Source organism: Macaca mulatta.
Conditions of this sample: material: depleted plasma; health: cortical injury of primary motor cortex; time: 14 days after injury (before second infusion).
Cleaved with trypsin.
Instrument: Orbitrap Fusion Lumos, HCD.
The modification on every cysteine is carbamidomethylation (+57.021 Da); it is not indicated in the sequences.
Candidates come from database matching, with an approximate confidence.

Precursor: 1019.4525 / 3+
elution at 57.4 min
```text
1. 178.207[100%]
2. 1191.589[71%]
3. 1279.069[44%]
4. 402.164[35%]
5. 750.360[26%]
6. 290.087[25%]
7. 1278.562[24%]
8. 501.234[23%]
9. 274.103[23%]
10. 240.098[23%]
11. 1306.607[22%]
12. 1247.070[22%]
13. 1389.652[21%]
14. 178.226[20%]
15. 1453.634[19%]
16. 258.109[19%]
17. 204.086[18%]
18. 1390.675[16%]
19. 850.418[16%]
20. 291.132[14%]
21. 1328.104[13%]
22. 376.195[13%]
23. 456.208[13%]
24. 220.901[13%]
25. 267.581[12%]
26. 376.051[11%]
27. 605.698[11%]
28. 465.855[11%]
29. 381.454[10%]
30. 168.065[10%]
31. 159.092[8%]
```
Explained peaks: 274.103 b3, 376.195 y3, 402.164 b4, 501.234 b5, 750.360 y6, 1191.589 y11, 1278.562 y22^2, 1279.069 y22^2 iso1, 1306.607 y12, 1328.104 y23^2, 1389.652 y13-CH4SO, 1453.634 y13
Peptide: SGEQVTYTCATNYKM(+15.99)DGPSTVTCINSR
Confidence in the match: 90%
Calculated mass: 3055.3321 Da
Intensity explained: 48%
Bond coverage: 8 of 26
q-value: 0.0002
Neutral mass: 3055.336 Da
Stretches of unproven order: S1-E3, T6-K14, G17-V21, T22-I24, N25-R27